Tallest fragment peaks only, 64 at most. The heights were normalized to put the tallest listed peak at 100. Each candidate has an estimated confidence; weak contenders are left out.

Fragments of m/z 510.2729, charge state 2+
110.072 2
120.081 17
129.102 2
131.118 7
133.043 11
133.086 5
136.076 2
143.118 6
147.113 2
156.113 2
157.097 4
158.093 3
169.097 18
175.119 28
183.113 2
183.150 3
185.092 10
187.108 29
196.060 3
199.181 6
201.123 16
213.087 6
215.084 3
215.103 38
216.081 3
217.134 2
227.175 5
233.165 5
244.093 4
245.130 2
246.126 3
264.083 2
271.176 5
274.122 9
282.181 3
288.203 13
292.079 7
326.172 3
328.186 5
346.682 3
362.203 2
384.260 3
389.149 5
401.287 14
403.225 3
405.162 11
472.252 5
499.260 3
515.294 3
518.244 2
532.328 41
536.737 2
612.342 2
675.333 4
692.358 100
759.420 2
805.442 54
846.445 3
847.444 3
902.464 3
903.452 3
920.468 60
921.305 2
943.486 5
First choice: VDIC[Carbamidomethyl]MLLR
P(correct): 0.99
Mods: carbamidomethylation on C4
Theoretical neutral mass: 1018.5304 Da
Error: +0.9 ppm
Matched intensity: 74%
Bonds covered: 7 of 7
Residues whose order the peaks leave open: none
Identified fragments: 133.043 imm(C(cam)), 158.093 y(1)-NH3, 175.119 y(1), 187.108 a(2), 199.181 internal-LL-CO, 215.103 b(2), 227.175 internal-LL, 245.130 internal-ML, 246.126 internal-IC[Carbamidomethyl]-CO, 264.083 internal-C[Carbamidomethyl]M-CO, 271.176 y(2)-NH3, 274.122 internal-IC[Carbamidomethyl], 288.203 y(2), 292.079 internal-C[Carbamidomethyl]M, 328.186 b(3), 346.682 y(5)++, 384.260 y(3)-NH3, 389.149 internal-DIC[Carbamidomethyl], 401.287 y(3), 403.225 y(6)++, 405.162 internal-IC[Carbamidomethyl]M, 518.244 internal-IC[Carbamidomethyl]ML, 532.328 y(4), 675.333 y(5)-NH3, 692.358 y(5), 805.442 y(6), 902.464 y(7)-H2O, 920.468 y(7)

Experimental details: Proteolysis was carried out with trypsin. MS2 spectra: HCD, acquired on Q Exactive HF.